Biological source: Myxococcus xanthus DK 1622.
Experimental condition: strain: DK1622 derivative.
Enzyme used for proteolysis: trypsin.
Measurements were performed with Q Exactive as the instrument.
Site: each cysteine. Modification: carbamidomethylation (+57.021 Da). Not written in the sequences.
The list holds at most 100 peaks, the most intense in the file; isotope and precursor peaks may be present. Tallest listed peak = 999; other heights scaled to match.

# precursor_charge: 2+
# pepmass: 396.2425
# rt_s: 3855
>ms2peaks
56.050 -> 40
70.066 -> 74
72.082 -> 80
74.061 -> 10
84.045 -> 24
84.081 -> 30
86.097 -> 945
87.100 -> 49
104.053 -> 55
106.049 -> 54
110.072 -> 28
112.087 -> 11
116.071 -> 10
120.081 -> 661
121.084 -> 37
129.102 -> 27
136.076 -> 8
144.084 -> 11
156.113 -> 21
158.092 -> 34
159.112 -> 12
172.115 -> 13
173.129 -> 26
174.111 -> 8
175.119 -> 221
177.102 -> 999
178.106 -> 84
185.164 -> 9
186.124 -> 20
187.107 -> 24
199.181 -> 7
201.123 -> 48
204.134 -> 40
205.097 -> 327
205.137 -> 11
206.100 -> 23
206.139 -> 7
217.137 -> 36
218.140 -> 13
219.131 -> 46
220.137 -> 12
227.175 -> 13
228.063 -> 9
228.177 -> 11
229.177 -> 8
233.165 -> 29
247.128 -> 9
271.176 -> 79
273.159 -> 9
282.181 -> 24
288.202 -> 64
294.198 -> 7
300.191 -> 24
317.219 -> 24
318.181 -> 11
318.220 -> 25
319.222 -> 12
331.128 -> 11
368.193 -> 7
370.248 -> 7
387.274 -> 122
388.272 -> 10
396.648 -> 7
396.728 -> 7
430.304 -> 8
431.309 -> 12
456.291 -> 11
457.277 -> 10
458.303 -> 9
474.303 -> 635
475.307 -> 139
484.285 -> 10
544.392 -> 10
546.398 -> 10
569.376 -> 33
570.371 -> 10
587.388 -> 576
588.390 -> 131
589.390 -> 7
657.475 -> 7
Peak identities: 177.102 a2; 86.097 L/I immonium; 120.081 F immonium; 474.303 y4; 587.388 y5; 205.097 b2; 175.119 y1; 475.307 y4 isotope; 588.390 y5 isotope; 387.274 y3; 178.106 a2 isotope; 72.082 V immonium; 271.176 y2-NH3; 288.202 y2; 87.100 L/I immonium isotope; 201.123 internal LS; 121.084 F immonium isotope; 158.092 y1-NH3; 569.376 y5-H2O; 173.129 internal LS-CO; 300.191 internal LSV; 187.107 internal SV; 282.181 internal LSV-H2O; 206.100 b2 isotope; 159.112 internal SV-CO; 456.291 y4-H2O; 318.181 b3; 112.087 R-NH3 immonium; 457.277 y4-NH3; 294.198 y5++; 589.390 y5 2nd isotope; 370.248 y3-NH3
Match: GFLSVLR
Probability: 99%
Modified residues: none
Calculated mass: 790.4701 Da
Share of listed intensity explained: 86%
Bonds covered: 5 of 6
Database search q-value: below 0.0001
Protein match: Hsp33 family protein (MXAN_1073, Q1DDE0)
Position in protein: 114-120
Measured neutral mass: 790.470 Da
Order not shown by the fragments: G1-F2